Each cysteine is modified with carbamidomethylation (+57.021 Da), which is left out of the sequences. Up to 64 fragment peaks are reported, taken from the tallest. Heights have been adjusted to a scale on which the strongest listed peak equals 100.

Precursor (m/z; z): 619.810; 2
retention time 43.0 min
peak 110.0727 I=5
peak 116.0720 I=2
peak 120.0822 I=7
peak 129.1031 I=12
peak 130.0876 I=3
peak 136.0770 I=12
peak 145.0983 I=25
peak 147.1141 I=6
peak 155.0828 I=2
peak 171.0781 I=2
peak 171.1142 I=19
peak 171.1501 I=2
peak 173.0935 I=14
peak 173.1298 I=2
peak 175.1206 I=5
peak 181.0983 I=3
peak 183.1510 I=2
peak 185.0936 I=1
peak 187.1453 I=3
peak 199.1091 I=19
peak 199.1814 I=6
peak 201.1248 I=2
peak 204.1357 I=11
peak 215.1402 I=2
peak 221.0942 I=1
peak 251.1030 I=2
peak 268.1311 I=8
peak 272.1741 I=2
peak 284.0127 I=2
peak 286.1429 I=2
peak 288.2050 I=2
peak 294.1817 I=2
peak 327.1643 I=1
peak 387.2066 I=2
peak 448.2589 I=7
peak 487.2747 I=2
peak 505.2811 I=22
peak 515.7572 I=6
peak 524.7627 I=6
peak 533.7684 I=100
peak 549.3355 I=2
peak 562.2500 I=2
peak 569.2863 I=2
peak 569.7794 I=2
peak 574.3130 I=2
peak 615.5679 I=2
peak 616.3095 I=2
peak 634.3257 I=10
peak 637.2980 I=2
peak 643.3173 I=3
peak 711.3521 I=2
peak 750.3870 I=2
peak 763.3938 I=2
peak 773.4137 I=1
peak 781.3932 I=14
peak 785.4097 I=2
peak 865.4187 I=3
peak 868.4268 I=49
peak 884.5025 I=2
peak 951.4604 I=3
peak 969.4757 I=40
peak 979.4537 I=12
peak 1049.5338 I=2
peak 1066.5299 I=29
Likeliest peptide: TAPTSFEGPFGK (prob. 99%)
Modifications: none
Formula: C57H83N13O18
Theoretical neutral mass: 1237.5979 Da
Protein match: Arrestin domain-containing protein 1 (ARRDC1, Q8N5I2)
Organism: Homo sapiens
Observed mass: 1237.605 Da
Fragment annotation:
m/z 533.7684: y10++
m/z 868.4268: y8+
m/z 969.4757: y9+
m/z 1066.5299: y10+
m/z 145.0983: a2+
m/z 505.2811: y5+
m/z 199.1091: int PT
m/z 171.1142: int PT-CO
m/z 173.0935: b2+
m/z 781.3932: y7+
m/z 129.1031: y1-H2O+
m/z 204.1357: y2+
m/z 634.3257: y6+
m/z 268.1311: int PTS-H2O
m/z 448.2589: y4+
m/z 120.0822: immonium F
m/z 147.1141: y1+
m/z 524.7627: y10-H2O++
m/z 130.0876: y1-NH3+
m/z 951.4604: y9-H2O+
m/z 181.0983: int PT-H2O
m/z 569.2863: y11++
m/z 286.1429: int PTS
m/z 155.0828: b2-H2O+
m/z 616.3095: y6-H2O+

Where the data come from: Species: Homo sapiens. Fragmented by HCD.